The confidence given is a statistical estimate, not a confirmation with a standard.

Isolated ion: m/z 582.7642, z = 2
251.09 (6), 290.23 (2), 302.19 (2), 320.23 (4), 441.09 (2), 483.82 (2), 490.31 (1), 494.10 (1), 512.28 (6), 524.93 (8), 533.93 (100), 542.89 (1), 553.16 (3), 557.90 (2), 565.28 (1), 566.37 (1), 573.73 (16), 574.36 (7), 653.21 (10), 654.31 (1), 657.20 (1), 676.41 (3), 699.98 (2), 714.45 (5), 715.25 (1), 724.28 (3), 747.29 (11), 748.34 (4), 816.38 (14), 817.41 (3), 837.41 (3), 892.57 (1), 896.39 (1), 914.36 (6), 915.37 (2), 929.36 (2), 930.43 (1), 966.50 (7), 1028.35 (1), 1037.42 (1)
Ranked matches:
  HLS[Phospho]GSLWER [probable]
  HLSGS[Phospho]LWER [unlikely]
These differ only in where the modification sits.
PTMs: phosphorylation on S3
Elemental formula: C48H74N15O17P
Monoisotopic mass: 1163.5125 Da
Precursor neutral mass: 1163.514 Da
Residues the ladder does not order: H1-L2, G4-R9
Peaks accounted for (best match): 251.09 is b2+; 320.23 is b3-H3PO4+; 533.93 is p-H3PO4++; 573.73 is p-H2O++; 747.29 is y6+; 748.34 is y6+ isotope; 816.38 is y7-H3PO4+; 817.41 is y7-H3PO4+ isotope; 914.36 is y7+; 915.37 is y7+ isotope; 929.36 is y8-H3PO4+; 930.43 is y8-H3PO4+ isotope

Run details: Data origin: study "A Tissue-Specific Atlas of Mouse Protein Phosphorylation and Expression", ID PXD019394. Sampled organism(s): Mus musculus. The sample: run type: fraction series; material: testis; extract: phosphopeptides, SCX-IMAC enrichment; fraction: 10. Protease: trypsin. The instrument was LTQ Orbitrap, and the fragmentation method was CID. Expect fragment mass errors of up to 0.5 m/z.